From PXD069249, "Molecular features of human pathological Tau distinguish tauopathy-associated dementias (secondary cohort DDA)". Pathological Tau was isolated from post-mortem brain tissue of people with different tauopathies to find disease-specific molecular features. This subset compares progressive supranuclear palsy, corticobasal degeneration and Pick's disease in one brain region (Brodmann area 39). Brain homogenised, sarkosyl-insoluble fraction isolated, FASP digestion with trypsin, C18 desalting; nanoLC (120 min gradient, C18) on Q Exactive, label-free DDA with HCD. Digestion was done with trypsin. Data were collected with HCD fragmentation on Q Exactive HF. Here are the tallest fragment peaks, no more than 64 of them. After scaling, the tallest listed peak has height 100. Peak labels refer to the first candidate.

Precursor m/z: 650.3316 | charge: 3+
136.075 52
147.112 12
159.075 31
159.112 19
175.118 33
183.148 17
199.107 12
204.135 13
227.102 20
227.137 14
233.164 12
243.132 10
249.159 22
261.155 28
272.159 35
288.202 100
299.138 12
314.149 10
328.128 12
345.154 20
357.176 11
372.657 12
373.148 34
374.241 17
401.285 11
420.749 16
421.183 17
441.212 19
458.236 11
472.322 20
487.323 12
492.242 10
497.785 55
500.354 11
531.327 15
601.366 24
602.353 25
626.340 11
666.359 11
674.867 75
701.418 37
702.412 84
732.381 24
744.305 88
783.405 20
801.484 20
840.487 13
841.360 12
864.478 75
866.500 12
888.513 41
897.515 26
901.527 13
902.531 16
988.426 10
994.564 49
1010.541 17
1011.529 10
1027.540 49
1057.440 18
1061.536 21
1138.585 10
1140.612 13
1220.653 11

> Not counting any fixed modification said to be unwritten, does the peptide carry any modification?
Yes, the following: cyclisation to pyroglutamate on the N-terminus.

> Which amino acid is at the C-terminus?
Arginine, i.e. R.

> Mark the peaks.
y1 175.118
y2 288.202
y4 531.327
y6 783.405
y8 1010.541
y9 1138.585
y10^2+ 626.340
y11^2+ 674.867
y12^2+ 732.381
b3 373.148
y11-NH3^2+ 666.359
a3 345.154

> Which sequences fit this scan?
(pyro)-QNFIDPLQNLHDKDLR
ID confidence: 0.99
Probable co-eluting peptide: SALYYVDLIGGK (2+, m/z 649.85): y1 147.112, b2 159.075, y2 204.135, y3 261.155, b3 272.159, y4 374.241, y5 487.323, y6 602.353, y7 701.418, y8 864.478, y9 1027.540